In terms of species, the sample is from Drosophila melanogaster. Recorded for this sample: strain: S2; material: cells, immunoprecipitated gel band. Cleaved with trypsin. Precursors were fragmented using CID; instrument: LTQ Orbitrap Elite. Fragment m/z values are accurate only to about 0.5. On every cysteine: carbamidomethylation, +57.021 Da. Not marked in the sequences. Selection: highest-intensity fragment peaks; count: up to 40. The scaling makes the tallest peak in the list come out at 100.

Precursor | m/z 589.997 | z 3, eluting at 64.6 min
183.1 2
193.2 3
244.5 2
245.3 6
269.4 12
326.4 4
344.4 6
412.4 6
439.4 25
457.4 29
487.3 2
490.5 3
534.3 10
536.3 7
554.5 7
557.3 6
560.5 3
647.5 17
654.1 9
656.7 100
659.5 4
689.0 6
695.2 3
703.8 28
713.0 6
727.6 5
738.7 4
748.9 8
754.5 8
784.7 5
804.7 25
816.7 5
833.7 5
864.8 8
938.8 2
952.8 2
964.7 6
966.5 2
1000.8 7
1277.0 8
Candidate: GGSAAIPPVTLTESLLNK
Certainty: probable, 90%
Alternative assignments: none in contention
PTMs: none
Formula: C78H134N20O26
Calculated monoisotopic mass: 1766.9778 Da
Matched intensity: 67%
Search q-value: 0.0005
Source protein: Period circadian protein (per-RA, G7H808)
Position in protein: 95-112
Taxon: Drosophila melanogaster
Neutral mass: 1766.969 Da
Residues the ladder does not order: G1-A4, P8-L11, E13-L16, N17-K18
Peak identities: b5 = 344.4 | b6-H2O = 439.4 | b6 = 457.4 | b7 = 554.5 | y12-H2O++ = 647.5 | y12++ = 656.7 | y6 = 703.8 | y13++ = 713.0 | y14++ = 748.9 | b16++ = 754.5 | y7 = 804.7 | b10-H2O = 833.7 | b11 = 964.7 | y9-H2O = 1000.8